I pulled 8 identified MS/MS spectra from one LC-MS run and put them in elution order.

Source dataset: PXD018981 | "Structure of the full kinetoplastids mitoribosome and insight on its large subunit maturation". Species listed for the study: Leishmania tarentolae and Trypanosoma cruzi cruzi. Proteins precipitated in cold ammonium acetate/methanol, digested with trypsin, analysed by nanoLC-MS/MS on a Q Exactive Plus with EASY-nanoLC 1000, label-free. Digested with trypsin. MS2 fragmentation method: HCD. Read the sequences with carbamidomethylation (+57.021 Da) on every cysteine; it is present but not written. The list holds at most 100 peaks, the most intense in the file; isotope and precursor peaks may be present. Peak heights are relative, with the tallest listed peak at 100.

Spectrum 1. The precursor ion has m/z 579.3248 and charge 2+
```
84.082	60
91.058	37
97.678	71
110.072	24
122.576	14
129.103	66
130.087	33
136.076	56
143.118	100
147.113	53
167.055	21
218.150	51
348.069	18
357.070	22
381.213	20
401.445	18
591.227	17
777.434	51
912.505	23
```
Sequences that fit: {"AVAERLHYAK": 0.90}
Monoisotopic mass: 1156.6353 Da | Precursor mass error: -0.2 ppm | Bond coverage: 3 of 9 | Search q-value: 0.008 | Source protein: Uncharacterized protein (LtaPh_3300100, A0A640KW45) | Location: 165-174 | Precursor neutral mass: 1156.635 Da
Fragment annotation:
m/z 84.082: imm(K-NH3)
m/z 110.072: imm(H)
m/z 129.103: y1-H2O
m/z 130.087: y1-NH3
m/z 136.076: imm(Y)
m/z 143.118: a2
m/z 147.113: y1
m/z 218.150: y2
m/z 381.213: y3
m/z 777.434: b7

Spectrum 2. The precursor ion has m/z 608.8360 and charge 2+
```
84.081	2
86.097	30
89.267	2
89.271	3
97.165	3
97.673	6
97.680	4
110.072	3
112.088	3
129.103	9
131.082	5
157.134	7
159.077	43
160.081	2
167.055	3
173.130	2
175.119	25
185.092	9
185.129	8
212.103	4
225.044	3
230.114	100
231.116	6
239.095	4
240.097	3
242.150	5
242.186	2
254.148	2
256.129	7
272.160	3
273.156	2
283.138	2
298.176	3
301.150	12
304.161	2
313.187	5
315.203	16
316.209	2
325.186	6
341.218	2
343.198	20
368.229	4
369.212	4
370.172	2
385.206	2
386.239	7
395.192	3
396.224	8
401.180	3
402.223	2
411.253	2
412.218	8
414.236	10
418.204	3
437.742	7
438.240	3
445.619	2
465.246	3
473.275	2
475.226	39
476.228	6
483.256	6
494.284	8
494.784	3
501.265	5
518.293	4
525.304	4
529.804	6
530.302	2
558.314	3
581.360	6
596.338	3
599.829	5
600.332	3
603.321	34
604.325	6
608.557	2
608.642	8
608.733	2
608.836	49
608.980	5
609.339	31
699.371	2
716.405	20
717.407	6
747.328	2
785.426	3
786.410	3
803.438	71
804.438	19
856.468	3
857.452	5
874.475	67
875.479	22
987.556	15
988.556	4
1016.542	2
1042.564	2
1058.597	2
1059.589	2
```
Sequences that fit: {"TGALASLKGNER": 0.99}
Monoisotopic mass: 1215.6571 Da | Precursor mass error: +0.2 ppm | Bond coverage: 11 of 11 | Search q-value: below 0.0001 | Source protein: tRNA/rRNA methyltransferase SpoU type domain-containing protein (LtaPh_2418100, A0A640KIY7) | Location: 32-43 | Precursor neutral mass: 1215.657 Da
Fragment annotation:
m/z 84.081: imm(K-NH3)
m/z 86.097: imm(L/I)
m/z 112.088: imm(R-NH3)
m/z 131.082: a2
m/z 157.134: AL-CO internal
m/z 159.077: b2
m/z 160.081: b2 iso1
m/z 175.119: y1
m/z 185.129: AL internal
m/z 212.103: b3-H2O
m/z 230.114: b3
m/z 231.116: b3 iso1
m/z 242.150: GAL internal
m/z 242.186: LK internal
m/z 254.148: LAS-H2O internal
m/z 272.160: LAS internal
m/z 304.161: y2
m/z 313.187: GALA internal
m/z 315.203: a4
m/z 316.209: a4 iso1
m/z 325.186: b4-H2O
m/z 343.198: b4
m/z 386.239: a5
m/z 396.224: b5-H2O
m/z 401.180: y3-NH3
m/z 402.223: y7^2+
m/z 414.236: b5
m/z 418.204: y3
m/z 437.742: y8^2+
m/z 438.240: y8^2+ iso1
m/z 473.275: a6
m/z 475.226: y4
m/z 476.228: y4 iso1
m/z 483.256: b6-H2O
m/z 494.284: y9^2+
m/z 494.784: y9^2+ iso1
m/z 501.265: b6
m/z 529.804: y10^2+
m/z 530.302: y10^2+ iso1
m/z 558.314: y11^2+
m/z 596.338: b7-H2O
m/z 599.829: precursor-H2O^2+
m/z 600.332: precursor-H2O^2+ iso1
m/z 603.321: y5
m/z 604.325: y5 iso1
m/z 608.836: precursor^2+
m/z 609.339: precursor^2+ iso1
m/z 716.405: y6
m/z 717.407: y6 iso1
m/z 785.426: y7-H2O
m/z 786.410: y7-NH3
m/z 803.438: y7
m/z 804.438: y7 iso1
m/z 856.468: y8-H2O
m/z 857.452: y8-NH3
m/z 874.475: y8
m/z 875.479: y8 iso1
m/z 987.556: y9
m/z 988.556: y9 iso1
m/z 1058.597: y10

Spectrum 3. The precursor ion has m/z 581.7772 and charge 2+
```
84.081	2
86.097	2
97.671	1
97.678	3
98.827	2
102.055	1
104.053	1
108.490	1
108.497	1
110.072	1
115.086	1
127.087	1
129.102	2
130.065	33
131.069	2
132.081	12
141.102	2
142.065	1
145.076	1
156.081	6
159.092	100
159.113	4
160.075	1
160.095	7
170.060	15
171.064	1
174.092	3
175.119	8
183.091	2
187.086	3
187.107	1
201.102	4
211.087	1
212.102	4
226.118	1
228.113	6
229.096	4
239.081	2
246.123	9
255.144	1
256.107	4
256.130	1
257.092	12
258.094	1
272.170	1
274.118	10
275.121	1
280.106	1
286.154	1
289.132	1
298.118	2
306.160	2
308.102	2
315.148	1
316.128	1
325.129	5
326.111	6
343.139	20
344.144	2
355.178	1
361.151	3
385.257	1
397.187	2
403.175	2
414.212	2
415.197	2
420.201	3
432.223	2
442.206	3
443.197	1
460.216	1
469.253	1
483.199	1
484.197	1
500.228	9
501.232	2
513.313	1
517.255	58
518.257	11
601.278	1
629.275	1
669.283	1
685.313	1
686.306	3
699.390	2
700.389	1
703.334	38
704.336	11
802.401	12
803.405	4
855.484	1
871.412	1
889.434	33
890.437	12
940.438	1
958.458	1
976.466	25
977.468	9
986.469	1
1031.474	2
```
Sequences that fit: {"WSSVWPNMR": 0.99}
Monoisotopic mass: 1161.5389 Da | Precursor mass error: +0.8 ppm | Bond coverage: 8 of 8 | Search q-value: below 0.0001 | Source protein: Treble clef zinc finger domain-containing protein (LtaPh_1803400, A0A640KEX0) | Location: 19-27 | Precursor neutral mass: 1161.540 Da
Fragment annotation:
m/z 104.053: imm(M)
m/z 159.092: imm(W)
m/z 159.113: SV-CO internal
m/z 160.095: imm(W) iso1
m/z 175.119: y1
m/z 187.107: SV internal
m/z 212.102: PN internal
m/z 246.123: a2
m/z 256.107: b2-H2O
m/z 274.118: b2
m/z 275.121: b2 iso1
m/z 286.154: VW internal
m/z 289.132: y2-NH3
m/z 306.160: y2
m/z 343.139: b3-H2O
m/z 344.144: b3-H2O iso1
m/z 361.151: b3
m/z 403.175: y3-NH3
m/z 420.201: y3
m/z 432.223: a4
m/z 442.206: b4-H2O
m/z 460.216: b4
m/z 500.228: y4-NH3
m/z 501.232: y4-NH3 iso1
m/z 517.255: y4
m/z 518.257: y4 iso1
m/z 686.306: y5-NH3
m/z 703.334: y5
m/z 704.336: y5 iso1
m/z 802.401: y6
m/z 803.405: y6 iso1
m/z 889.434: y7
m/z 890.437: y7 iso1
m/z 958.458: y8-H2O
m/z 976.466: y8
m/z 977.468: y8 iso1

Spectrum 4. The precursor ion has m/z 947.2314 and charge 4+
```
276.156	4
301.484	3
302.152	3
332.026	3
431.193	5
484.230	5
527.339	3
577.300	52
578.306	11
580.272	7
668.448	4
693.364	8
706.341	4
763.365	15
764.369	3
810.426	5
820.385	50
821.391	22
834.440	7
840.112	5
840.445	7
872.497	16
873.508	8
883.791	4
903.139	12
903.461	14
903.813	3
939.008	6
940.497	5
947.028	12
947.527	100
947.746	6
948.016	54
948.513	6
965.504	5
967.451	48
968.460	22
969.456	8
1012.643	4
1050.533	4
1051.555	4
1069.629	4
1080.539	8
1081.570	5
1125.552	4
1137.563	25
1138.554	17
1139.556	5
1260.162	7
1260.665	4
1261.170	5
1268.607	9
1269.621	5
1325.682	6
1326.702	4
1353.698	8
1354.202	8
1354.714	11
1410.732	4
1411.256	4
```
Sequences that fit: {"ALEEHIQSAAYKELHRPALTTSAMGLFGGEPGFEK": 0.90}
Monoisotopic mass: 3784.8883 Da | Precursor mass error: +2.2 ppm | Bond coverage: 13 of 34 | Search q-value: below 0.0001 | Source protein: Pentacotripeptide-repeat region of PRORP domain-containing protein (LtaPh_1616300, A0A640KE88) | Location: 52-86 | Precursor neutral mass: 3784.896 Da
Fragment annotation:
m/z 276.156: y2
m/z 302.152: PGF internal
m/z 431.193: EPGF internal
m/z 484.230: y9^2+
m/z 577.300: y5
m/z 578.306: y5 iso1
m/z 580.272: b5
m/z 693.364: b6
m/z 706.341: y6
m/z 763.365: y7
m/z 764.369: y7 iso1
m/z 820.385: y8
m/z 821.391: y8 iso1
m/z 840.112: b23^3+
m/z 840.445: b23^3+ iso1
m/z 883.791: b24^3+
m/z 939.008: b16^2+
m/z 940.497: b26^3+
m/z 967.451: y9
m/z 968.460: y9 iso1
m/z 969.456: y9 iso2
m/z 1050.533: b10
m/z 1080.539: y10
m/z 1137.563: y11
m/z 1268.607: y12
m/z 1269.621: y12 iso1
m/z 1353.698: b25^2+
m/z 1354.202: b25^2+ iso1
m/z 1354.714: b25^2+ iso2

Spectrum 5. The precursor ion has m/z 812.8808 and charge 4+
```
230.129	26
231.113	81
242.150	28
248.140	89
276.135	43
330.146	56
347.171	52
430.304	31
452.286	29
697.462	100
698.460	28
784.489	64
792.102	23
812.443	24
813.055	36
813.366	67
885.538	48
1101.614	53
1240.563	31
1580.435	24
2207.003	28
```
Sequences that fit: {"QFAQEAMYMERYAEHDFDTTSPAVLAVK": 0.90}
Monoisotopic mass: 3247.4954 Da | Precursor mass error: -0.4 ppm | Bond coverage: 7 of 27 | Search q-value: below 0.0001 | Precursor neutral mass: 3247.494 Da
Fragment annotation:
m/z 248.140: a2
m/z 276.135: b2
m/z 330.146: b3-NH3
m/z 347.171: b3
m/z 430.304: y4
m/z 452.286: PAVLA internal
m/z 697.462: y7
m/z 698.460: y7 iso1
m/z 784.489: y8
m/z 885.538: y9
m/z 1101.614: y11

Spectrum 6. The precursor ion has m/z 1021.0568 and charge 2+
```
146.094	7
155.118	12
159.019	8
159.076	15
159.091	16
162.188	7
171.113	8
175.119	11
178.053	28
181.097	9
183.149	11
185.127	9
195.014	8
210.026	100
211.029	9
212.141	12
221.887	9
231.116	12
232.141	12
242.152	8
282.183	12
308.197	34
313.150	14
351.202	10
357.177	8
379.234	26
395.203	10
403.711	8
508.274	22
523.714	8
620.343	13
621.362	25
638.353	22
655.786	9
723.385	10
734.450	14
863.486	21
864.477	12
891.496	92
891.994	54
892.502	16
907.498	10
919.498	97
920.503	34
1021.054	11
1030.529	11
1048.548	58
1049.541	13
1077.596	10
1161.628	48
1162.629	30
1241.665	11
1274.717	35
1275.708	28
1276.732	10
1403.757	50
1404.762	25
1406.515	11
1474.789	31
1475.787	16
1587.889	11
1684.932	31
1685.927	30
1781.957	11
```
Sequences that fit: {"SATPPLAELLEPVQTVYGR": 0.99}
Monoisotopic mass: 2040.0892 Da | Precursor mass error: +4.8 ppm | Bond coverage: 14 of 18 | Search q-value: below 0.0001 | Source protein: Uncharacterized protein (LtaPh_0609800, A0A640K9A4) | Location: 169-187 | Precursor neutral mass: 2040.099 Da
Fragment annotation:
m/z 159.076: b2
m/z 175.119: y1
m/z 185.127: LA internal
m/z 232.141: y2
m/z 282.183: PLA internal
m/z 308.197: PPL internal
m/z 357.177: b4
m/z 379.234: PPLA internal
m/z 395.203: y3
m/z 508.274: PPLAE internal
m/z 620.343: b7-H2O
m/z 621.362: PPLAEL internal
m/z 638.353: b7
m/z 723.385: y6
m/z 891.496: y16^2+
m/z 891.994: y16^2+ iso1
m/z 892.502: y16^2+ iso2
m/z 919.498: y8
m/z 920.503: y8 iso1
m/z 1021.054: precursor^2+
m/z 1030.529: y9-H2O
m/z 1048.548: y9
m/z 1161.628: y10
m/z 1162.629: y10 iso1
m/z 1274.717: y11
m/z 1403.757: y12
m/z 1404.762: y12 iso1
m/z 1474.789: y13
m/z 1475.787: y13 iso1
m/z 1587.889: y14
m/z 1684.932: y15
m/z 1685.927: y15 iso1
m/z 1781.957: y16

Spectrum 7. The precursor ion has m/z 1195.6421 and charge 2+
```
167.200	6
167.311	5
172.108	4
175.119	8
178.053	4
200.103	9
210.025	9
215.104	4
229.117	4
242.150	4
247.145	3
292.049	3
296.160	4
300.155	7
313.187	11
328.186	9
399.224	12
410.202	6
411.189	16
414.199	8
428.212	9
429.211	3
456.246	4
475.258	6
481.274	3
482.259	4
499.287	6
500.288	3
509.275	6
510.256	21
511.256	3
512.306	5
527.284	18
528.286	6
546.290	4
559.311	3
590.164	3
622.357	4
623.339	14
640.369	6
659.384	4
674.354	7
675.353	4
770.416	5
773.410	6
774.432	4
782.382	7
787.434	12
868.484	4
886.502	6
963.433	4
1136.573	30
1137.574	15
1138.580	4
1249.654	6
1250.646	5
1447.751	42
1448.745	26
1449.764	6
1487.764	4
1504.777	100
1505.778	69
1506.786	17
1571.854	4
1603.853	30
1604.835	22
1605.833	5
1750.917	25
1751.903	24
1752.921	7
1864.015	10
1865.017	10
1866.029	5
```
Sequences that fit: {"QAIDVLFVGPTLPSAVSGASASFR": 0.99}
Monoisotopic mass: 2389.2642 Da | Precursor mass error: +2.3 ppm | Bond coverage: 12 of 23 | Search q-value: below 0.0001 | Source protein: Uncharacterized protein (LtaPh_1708400, A0A640KF08) | Location: 307-330 | Precursor neutral mass: 2389.270 Da
Fragment annotation:
m/z 172.108: a2
m/z 175.119: y1
m/z 200.103: b2
m/z 215.104: DV internal
m/z 229.117: ID internal
m/z 247.145: FV internal
m/z 296.160: b3-NH3
m/z 300.155: AID internal
m/z 313.187: b3
m/z 328.186: IDV internal
m/z 399.224: AIDV internal
m/z 410.202: b4-H2O
m/z 411.189: b4-NH3
m/z 428.212: b4
m/z 475.258: DVLF internal
m/z 499.287: a5
m/z 500.288: a5 iso1
m/z 509.275: b5-H2O
m/z 510.256: b5-NH3
m/z 511.256: b5-NH3 iso1
m/z 527.284: b5
m/z 528.286: b5 iso1
m/z 622.357: b6-H2O
m/z 623.339: b6-NH3
m/z 640.369: b6
m/z 770.416: b7-NH3
m/z 782.382: y8
m/z 787.434: b7
m/z 886.502: b8
m/z 1136.573: y12
m/z 1137.574: y12 iso1
m/z 1138.580: y12 iso2
m/z 1249.654: y13
m/z 1447.751: y15
m/z 1448.745: y15 iso1
m/z 1487.764: y16-NH3
m/z 1504.777: y16
m/z 1505.778: y16 iso1
m/z 1506.786: y16 iso2
m/z 1603.853: y17
m/z 1750.917: y18
m/z 1864.015: y19
m/z 1865.017: y19 iso1
m/z 1866.029: y19 iso2

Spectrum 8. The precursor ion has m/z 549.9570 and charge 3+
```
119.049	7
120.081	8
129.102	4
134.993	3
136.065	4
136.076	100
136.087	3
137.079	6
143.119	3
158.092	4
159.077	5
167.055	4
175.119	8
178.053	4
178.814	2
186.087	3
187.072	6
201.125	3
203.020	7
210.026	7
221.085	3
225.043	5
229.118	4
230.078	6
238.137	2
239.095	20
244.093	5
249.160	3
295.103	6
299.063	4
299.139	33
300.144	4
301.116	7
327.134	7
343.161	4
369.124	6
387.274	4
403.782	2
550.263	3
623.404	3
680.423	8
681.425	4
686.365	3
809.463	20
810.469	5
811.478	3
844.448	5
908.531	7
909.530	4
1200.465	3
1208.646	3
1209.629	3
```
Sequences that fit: {"YYIDNAVEGHVVLR": 0.99}
Monoisotopic mass: 1646.8417 Da | Precursor mass error: +4.6 ppm | Bond coverage: 8 of 13 | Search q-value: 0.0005 | Source protein: Mitochondrial RNA binding complex 1 subunit (LtaPh_3327400, A0A640KWS6) | Location: 398-411 | Precursor neutral mass: 1646.849 Da
Fragment annotation:
m/z 136.076: imm(Y)
m/z 137.079: imm(Y) iso1
m/z 158.092: y1-NH3
m/z 159.077: EG-CO internal
m/z 175.119: y1
m/z 186.087: NA internal
m/z 187.072: EG internal
m/z 201.125: ID-CO internal
m/z 229.118: ID internal
m/z 230.078: DN internal
m/z 299.139: a2
m/z 300.144: a2 iso1
m/z 301.116: DNA internal
m/z 327.134: b2
m/z 343.161: IDN internal
m/z 387.274: y3
m/z 623.404: y5
m/z 680.423: y6
m/z 681.425: y6 iso1
m/z 809.463: y7
m/z 810.469: y7 iso1
m/z 811.478: y7 iso2
m/z 908.531: y8
m/z 909.530: y8 iso1
m/z 1208.646: y11